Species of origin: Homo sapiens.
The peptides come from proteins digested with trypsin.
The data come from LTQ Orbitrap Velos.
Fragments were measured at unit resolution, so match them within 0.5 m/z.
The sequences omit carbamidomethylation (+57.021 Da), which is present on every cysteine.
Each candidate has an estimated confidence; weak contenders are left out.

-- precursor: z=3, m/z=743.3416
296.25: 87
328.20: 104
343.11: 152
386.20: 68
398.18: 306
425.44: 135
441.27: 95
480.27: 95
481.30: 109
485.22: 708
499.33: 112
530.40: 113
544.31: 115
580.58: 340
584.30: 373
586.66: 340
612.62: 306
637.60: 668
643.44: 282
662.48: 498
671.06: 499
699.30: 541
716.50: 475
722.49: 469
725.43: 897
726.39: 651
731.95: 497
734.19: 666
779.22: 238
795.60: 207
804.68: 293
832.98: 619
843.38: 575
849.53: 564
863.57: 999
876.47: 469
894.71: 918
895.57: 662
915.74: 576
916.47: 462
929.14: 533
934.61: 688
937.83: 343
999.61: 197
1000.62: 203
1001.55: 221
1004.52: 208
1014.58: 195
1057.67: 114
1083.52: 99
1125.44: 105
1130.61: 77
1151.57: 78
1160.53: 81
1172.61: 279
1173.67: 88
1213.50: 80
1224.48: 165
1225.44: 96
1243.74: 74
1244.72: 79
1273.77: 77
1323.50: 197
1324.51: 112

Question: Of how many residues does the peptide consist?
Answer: Residues: 19.

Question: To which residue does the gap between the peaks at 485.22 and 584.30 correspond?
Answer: The gap amounts to 99.08; the matching residue is valine (V) at residue mass 99.07.

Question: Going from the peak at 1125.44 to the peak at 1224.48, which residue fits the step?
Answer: Peak-to-peak difference 99.04; matches valine (V), residue mass 99.07.

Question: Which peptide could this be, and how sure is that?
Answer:
#1 EACPELDYFVVFSSVSCGR(+6.02)	firm, 99%

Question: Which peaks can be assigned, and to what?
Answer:
b3-H2O	343.11
y3	398.18
y4	485.22
y5	584.30
b10^2	612.62
b11^2	662.48
y6	671.06
b13^2	779.22
b15-H2O^2	863.57
b16^2	915.74
y16^2	934.61
y9	1004.52
y17^2	1014.58
b9	1125.44
b10	1224.48
b10 13C	1225.44
b11	1323.50
b11 13C	1324.51